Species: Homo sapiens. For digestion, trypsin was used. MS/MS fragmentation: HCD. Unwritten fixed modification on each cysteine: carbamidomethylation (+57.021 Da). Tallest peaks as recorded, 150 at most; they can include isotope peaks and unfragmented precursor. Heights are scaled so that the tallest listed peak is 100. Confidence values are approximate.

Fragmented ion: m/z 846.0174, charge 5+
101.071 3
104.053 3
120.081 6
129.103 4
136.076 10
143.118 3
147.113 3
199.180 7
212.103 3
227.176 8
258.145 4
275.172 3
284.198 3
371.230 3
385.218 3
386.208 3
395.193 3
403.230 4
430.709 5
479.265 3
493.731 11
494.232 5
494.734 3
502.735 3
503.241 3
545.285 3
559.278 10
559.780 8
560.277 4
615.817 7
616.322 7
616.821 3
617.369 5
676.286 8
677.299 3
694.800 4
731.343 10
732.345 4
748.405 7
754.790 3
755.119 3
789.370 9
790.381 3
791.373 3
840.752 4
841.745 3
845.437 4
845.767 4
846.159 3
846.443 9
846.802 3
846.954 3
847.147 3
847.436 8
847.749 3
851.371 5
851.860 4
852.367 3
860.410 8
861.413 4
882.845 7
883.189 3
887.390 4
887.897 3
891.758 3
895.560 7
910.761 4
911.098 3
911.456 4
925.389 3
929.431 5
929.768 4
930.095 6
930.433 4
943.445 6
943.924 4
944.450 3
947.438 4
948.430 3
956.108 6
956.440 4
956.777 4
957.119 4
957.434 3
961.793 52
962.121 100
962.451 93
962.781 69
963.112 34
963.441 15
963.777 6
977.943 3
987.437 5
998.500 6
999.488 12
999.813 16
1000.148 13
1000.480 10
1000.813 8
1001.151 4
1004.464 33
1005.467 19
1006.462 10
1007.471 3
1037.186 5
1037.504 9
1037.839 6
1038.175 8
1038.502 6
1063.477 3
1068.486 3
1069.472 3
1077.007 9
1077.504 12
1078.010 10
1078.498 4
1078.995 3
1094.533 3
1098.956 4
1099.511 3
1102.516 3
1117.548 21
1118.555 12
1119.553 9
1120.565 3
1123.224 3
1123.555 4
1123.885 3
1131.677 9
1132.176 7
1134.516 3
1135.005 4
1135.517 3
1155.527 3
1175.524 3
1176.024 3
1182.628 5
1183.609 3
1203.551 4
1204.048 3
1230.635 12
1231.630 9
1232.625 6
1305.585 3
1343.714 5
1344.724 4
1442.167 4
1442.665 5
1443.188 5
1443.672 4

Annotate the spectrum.
y1 at 147.113 | y2 at 275.172 | y3 at 403.230 | y5 at 617.369 | y6 at 748.405 | y7 at 911.456 | y8 at 998.500 | y10 at 1182.628 | y18(2+) at 1077.007 | y19(2+) at 1134.516 | y25(3+) at 929.431 | y26(2+) at 1442.167 | y26(3+) at 961.793 | y27(3+) at 999.488 | y28(3+) at 1037.186 | b5 at 676.286 | b6 at 789.370 | b6(2+) at 395.193 | b7 at 860.410 | b7(2+) at 430.709 | b8 at 947.438 | b9 at 1004.464 | b9(2+) at 502.735 | b10 at 1117.548 | b10(2+) at 559.278 | b11 at 1230.635 | b11(2+) at 615.817 | b12 at 1343.714 | b26(3+) at 943.445 | y1-H2O at 129.103 | y2-NH3 at 258.145 | y3-H2O at 385.218 | y3-NH3 at 386.208 | y9-NH3 at 1094.533 | y18-NH3(2+) at 1068.486 | b2-NH3(2+) at 120.081 | b9-NH3 at 987.437 | b9-H2O(2+) at 493.731 | int(IL-CO) at 199.180 | int(PGG) at 212.103 | int(IL) at 227.176 | int(GIL) at 284.198 | int(SGIL) at 371.230 | int(PGGPGL) at 479.265 | Q immonium at 101.071 | M immonium at 104.053 | Y immonium at 136.076 | b9-H2O(2+)+i at 494.232 | b9-H2O(2+)+2i at 494.734 | b9(2+)+i at 503.241 | b10(2+)+i at 559.780 | b10(2+)+2i at 560.277 | b11(2+)+i at 616.322 | b11(2+)+2i at 616.821 | b7+i at 861.413 | y25(3+)+i at 929.768 | y25(3+)+2i at 930.095 | y25(3+)+3i at 930.433 | y26(3+)+i at 962.121 | y26(3+)+2i at 962.451 | y26(3+)+3i at 962.781 | b9+i at 1005.467 | b9+2i at 1006.462 | b9+3i at 1007.471 | y18(2+)+i at 1077.504 | y18(2+)+2i at 1078.010 | b10+i at 1118.555 | b10+2i at 1119.553 | b10+3i at 1120.565 | b11+i at 1231.630 | b11+2i at 1232.625 | b12+i at 1344.724 | y26(2+)+i at 1442.665

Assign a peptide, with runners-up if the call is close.
RVMECLASGILLPGGPGLHDPCERDPTDALSYMTIQQK (0.99)